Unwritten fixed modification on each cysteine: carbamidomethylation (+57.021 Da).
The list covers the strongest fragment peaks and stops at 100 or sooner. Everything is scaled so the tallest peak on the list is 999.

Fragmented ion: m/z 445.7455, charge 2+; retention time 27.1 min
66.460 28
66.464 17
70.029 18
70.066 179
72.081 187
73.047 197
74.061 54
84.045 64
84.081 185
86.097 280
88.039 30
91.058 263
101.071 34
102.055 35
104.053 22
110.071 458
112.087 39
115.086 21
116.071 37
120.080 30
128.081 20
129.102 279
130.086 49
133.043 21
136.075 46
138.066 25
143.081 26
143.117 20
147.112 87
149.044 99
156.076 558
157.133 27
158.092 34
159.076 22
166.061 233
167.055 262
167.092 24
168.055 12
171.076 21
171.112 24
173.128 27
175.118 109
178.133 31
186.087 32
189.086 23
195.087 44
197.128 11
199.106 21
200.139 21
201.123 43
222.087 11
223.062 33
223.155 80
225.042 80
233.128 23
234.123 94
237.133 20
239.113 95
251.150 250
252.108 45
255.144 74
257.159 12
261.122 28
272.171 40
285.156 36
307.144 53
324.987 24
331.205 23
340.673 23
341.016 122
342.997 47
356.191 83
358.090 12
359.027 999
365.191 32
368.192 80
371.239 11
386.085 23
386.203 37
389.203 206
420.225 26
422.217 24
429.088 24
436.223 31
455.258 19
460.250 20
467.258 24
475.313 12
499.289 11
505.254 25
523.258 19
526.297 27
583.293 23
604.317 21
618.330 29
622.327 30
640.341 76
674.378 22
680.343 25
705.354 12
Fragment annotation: 156.076 = y1+; 255.144 = y2+; 356.191 = y3+; 455.258 = y4+; 526.297 = y5+; 640.341 = y6+; 389.203 = y7++; 251.150 = b2+; 365.191 = b3+; 138.066 = y1-H2O+; 237.133 = y2-H2O+; 622.327 = y6-H2O+; 618.330 = b6-H2O+; 223.155 = a2+; 285.156 = NAV internal; 386.203 = NAVT internal; 72.081 = immonium V; 74.061 = immonium T; 86.097 = immonium L/I; 110.071 = immonium H
Best match: IHNAVTVH (confidence 0.99)
Mods: none; Formula: C39H63N13O11; Precursor error: -0.6 ppm; Explained intensity: 34%; From protein: Protein PALS1 (Pals1, Q9JLB2); Location: 165-172; Species: Mus musculus; Termini: one end was not made by the enzyme

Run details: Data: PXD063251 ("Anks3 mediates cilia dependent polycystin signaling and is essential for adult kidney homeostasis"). Sample organism: Mus musculus. Conditions of this sample: strain: Pkd1 flox/flox; Pax8rtTA; TetOCre; material: primary kidney cell culture; extract: anti-Anks3 immunoprecipitate, 75 kDa gel band. Digestion was done with trypsin. MS instrument: Q Exactive Plus.